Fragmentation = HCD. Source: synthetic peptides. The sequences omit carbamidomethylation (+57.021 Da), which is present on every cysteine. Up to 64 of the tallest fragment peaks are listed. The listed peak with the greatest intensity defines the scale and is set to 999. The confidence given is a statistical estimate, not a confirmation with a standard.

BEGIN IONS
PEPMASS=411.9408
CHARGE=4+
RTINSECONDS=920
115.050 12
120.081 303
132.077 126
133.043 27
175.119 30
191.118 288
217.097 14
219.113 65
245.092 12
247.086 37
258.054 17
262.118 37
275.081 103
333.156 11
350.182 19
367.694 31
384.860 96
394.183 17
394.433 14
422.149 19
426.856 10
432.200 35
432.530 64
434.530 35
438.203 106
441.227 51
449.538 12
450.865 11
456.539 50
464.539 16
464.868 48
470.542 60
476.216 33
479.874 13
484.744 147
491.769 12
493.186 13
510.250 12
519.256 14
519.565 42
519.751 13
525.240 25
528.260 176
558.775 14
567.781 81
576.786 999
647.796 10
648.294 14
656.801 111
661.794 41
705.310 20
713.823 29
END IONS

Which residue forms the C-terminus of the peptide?
Arginine, written R.

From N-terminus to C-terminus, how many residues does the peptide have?
A total of 13 residues.

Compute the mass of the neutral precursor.
Evaluating 4 × (m/z − 1.00728) gives 1643.734 Da.

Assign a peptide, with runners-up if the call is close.
AFNCPSSFHRHER
ID confidence: confident

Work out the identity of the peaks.
imm F at 120.081, imm C(cam) at 133.043, y1 at 175.119, a2 at 191.118, b2 at 219.113, int(NC-CO) at 247.086, int(FN) at 262.118, int(NC) at 275.081, b3 at 333.156, y5^2 at 367.694, y9^3 at 384.860, y12^4 at 394.183, y12^4 iso1 at 394.433, int(FNC) at 422.149, y10^3 at 438.203, y11^3 at 476.216, y7^2 at 484.744, b4 at 493.186, y8-H2O^2 at 519.256, y8-NH3^2 at 519.751, y12^3 at 525.240, y8^2 at 528.260, y9-H2O^2 at 567.781, y9^2 at 576.786, y10-H2O^2 at 647.796, y10-NH3^2 at 648.294, y10^2 at 656.801, y11-NH3^2 at 705.310, y11^2 at 713.823